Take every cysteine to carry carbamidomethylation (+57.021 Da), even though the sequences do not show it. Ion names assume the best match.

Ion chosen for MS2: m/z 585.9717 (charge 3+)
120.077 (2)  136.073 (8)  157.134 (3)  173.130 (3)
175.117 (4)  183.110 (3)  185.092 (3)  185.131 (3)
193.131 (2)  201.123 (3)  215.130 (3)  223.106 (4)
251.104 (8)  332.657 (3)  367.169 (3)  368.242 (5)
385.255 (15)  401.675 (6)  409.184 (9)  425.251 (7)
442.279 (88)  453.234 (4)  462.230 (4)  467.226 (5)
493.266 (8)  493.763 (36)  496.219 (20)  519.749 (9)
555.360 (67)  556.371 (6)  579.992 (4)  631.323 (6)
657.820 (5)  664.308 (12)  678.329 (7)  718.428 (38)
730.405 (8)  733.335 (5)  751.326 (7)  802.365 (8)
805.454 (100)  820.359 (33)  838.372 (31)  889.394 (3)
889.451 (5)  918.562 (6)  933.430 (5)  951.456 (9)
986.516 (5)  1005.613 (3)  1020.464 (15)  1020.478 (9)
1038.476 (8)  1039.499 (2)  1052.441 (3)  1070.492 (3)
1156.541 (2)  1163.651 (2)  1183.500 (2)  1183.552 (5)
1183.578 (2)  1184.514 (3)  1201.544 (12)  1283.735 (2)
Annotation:
175.117,y1
385.255,y3
193.131,y3^2
442.279,y4
555.360,y5
718.428,y6
805.454,y7
1163.651,y11
185.092,b2
409.184,b4
496.219,b5
664.308,b7
332.657,b7^2
751.326,b8
838.372,b9
951.456,b10
1038.476,b11
519.749,b11^2
1201.544,b12
657.820,b13^2
425.251,y4-17
733.335,b8-18
367.169,b8-18^2
820.359,b9-18
933.430,b10-18
467.226,b10-18^2
1020.478,b11-18
1183.552,b12-18
173.130,int SI-28
201.123,int SI
251.104,int SY
136.073,imm(Y)
Hits:
  SPSHSPASSISYIGPIR [99%]
Modifications: none | Precursor error: -1.1 ppm | Bonds covered: 13 of 16 | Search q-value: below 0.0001 | Order not shown by the fragments: S1-P2, S3-H4, P15-I16

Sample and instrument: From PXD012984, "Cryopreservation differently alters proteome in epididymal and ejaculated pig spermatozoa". The sample under study is from Sus scrofa domesticus. The sample: material: spermatozoa. Digestion: trypsin. The peptides were measured on TripleTOF 5600.